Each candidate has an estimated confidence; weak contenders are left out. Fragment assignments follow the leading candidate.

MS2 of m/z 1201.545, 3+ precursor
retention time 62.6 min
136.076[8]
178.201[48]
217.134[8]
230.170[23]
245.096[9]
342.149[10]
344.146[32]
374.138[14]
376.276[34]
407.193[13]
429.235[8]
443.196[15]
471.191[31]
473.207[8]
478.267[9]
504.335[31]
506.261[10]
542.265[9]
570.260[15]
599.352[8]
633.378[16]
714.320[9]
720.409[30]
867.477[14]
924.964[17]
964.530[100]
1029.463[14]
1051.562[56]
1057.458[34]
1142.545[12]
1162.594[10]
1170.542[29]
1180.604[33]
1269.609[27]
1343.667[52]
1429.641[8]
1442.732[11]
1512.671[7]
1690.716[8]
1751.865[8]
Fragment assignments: y1 (376.276), y2 (504.335), y3 (633.378), y4 (720.409), y5 (867.477), y6 (964.530), y7 (1051.562), y8 (1180.604), y9 (1343.667), y10 (1442.732), b3 (344.146), b9 (1057.458), b10 (1170.542), b11 (1269.609), b12 (1429.641), b14 (1690.716), y8-H2O (1162.594), y13-CH4SO (1751.865), b13-H2O (1512.671), a9 (1029.463), a10 (1142.545), int PM(ox) (245.096), int PPM(ox) (342.149), int PM(ox)E (374.138), int PPM(ox)E (471.191), int PM(ox)EV (473.207), int PPM(ox)EV (570.260), Y immonium (136.076), cleaved tag (230.170)
Ranking: {"IDDIYGDQHLVC(cam)TC(cam)PPM(ox)EVYESPFSEQK(tmt)": 0.90, "IDDIYGDQHLVC(cam)TC(cam)PP(ox)MEVYESPFSEQK(tmt)": 0.05, "IDDIYGDQHLVC(cam)TC(cam)P(ox)PMEVYESPFSEQK(tmt)": 0.05}
The fragments leave the site open.
Mods: carbamidomethylation on C12, carbamidomethylation on C14, oxidation on M17 and a TMT 6/10/11-plex tag on K28
Molecular formula: C154[13C]4H237N36[15N]O53S3
Bond coverage: 16 of 27
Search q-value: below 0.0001
From protein: Glycine dehydrogenase (decarboxylating), mitochondrial (Gldc, Q91W43)
Location: 994-1021
Species: Mus musculus

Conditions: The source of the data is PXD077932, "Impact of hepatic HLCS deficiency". Source species: Mus musculus. Sample details: run type: fraction series; material: liver; genotype: Hlcs floxed; time: 24 h fasted; tmt mix: eGFP-injected control and iCre-injected Hlcs liver knockout; fraction: 21. Protein digestion was performed with trypsin. Instrument used: Orbitrap Fusion Lumos. Fragmentation used: HCD.